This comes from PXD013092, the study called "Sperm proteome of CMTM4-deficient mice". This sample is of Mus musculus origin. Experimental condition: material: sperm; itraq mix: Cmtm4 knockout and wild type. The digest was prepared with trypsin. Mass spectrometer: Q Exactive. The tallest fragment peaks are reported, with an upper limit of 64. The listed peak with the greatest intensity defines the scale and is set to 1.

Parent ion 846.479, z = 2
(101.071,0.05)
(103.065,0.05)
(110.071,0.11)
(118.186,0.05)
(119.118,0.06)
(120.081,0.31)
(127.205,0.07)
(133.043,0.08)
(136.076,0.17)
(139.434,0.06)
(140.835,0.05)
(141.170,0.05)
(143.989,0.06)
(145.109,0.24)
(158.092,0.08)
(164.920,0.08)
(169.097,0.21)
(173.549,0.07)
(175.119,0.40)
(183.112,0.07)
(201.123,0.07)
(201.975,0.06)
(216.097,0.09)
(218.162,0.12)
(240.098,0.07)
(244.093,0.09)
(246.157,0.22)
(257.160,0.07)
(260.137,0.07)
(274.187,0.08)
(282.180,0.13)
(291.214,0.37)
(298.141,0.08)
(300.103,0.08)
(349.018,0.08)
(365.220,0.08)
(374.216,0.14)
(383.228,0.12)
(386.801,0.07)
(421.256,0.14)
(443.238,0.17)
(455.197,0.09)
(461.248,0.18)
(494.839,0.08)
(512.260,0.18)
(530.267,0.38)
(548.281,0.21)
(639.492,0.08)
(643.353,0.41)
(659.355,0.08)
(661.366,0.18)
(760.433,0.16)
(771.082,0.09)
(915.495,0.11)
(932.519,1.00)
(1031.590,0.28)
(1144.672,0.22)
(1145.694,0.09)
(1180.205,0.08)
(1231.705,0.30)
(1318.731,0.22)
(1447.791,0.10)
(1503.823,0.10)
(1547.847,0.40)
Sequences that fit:
  (+144.10)-TQSSLVPALTEFVR	confident, 99%
Formula: C73[13C]3H126N19[15N]O23; Taxon: Mus musculus; Residues whose order the peaks leave open: P7-E11
Ion assignments: 175.119 [y1]; 274.187 [y2]; 421.256 [y3]; 932.519 [y8]; 1031.590 [y9]; 1144.672 [y10]; 1231.705 [y11]; 1318.731 [y12]; 246.157 [b1]; 374.216 [b2]; 461.248 [b3]; 548.281 [b4]; 661.366 [b5]; 760.433 [b6]; 158.092 [y1-NH3]; 257.160 [y2-NH3]; 915.495 [y8-NH3]; 443.238 [b3-H2O]; 530.267 [b4-H2O]; 643.353 [b5-H2O]; 218.162 [a1]; 169.097 [int PA]; 183.112 [int SL-H2O]; 201.123 [int SL]; 216.097 [int QS]; 282.180 [int PAL]; 383.228 [int PALT]; 101.071 [immonium Q]; 120.081 [immonium F]; 145.109 [intact tag]